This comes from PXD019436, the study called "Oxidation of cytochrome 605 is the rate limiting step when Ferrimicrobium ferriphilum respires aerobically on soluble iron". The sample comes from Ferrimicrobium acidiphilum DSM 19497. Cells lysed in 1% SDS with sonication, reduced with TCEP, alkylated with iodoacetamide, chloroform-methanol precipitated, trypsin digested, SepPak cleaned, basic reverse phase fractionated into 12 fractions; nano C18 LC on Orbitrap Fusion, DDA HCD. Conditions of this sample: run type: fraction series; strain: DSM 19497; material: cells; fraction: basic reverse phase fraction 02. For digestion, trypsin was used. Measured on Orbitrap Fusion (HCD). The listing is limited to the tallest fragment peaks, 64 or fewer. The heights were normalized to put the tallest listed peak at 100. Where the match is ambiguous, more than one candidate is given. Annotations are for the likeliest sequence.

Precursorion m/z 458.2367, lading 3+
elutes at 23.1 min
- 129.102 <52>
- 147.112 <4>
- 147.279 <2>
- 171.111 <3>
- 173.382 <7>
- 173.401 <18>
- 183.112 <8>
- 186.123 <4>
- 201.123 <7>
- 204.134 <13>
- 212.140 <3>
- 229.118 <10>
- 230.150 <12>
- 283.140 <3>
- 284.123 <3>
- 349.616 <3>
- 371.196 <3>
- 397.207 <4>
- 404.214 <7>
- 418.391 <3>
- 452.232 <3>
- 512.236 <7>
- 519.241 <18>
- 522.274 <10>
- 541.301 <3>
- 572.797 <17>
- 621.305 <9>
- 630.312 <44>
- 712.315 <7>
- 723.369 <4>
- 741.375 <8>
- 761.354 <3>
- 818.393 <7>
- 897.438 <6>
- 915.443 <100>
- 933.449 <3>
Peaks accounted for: [(147.112, "y1 +K"), (204.134, "y2 +G"), (404.214, "y4 +AE"), (519.241, "y5 +N(deam)"), (761.354, "y7 +EI"), (818.393, "y8 +G"), (915.443, "y9 +P"), (522.274, "y10^2 +K"), (572.797, "y11^2 +T"), (630.312, "y12^2 +D"), (229.118, "b2 +LD"), (741.375, "b7"), (371.196, "b7^2"), (129.102, "y1-18"), (186.123, "y2-18"), (897.438, "y9-18"), (621.305, "y12-18^2"), (723.369, "b7-18"), (201.123, "a2"), (452.232, "precursor-18^3"), (212.140, "TK-18 internal"), (230.150, "TK internal"), (284.123, "PGE internal"), (397.207, "PGEI internal"), (512.236, "PGEIN(deam) internal")]
Possible identities:
1. LDTKPGEIN(deam)AEGK	0.99
Mods: deamidation on N9 | Molecular formula: C58H97N15O23 | Calculated mass: 1371.6882 Da | Precursor mass error: +0.1 ppm | Intensity explained: 86% | Bonds covered: 11 of 12 | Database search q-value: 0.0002 | Protein: Lipoprotein (FEAC_11300, A0A0D8FY41) | Location: 180-192 | Order not shown by the fragments: A10-E11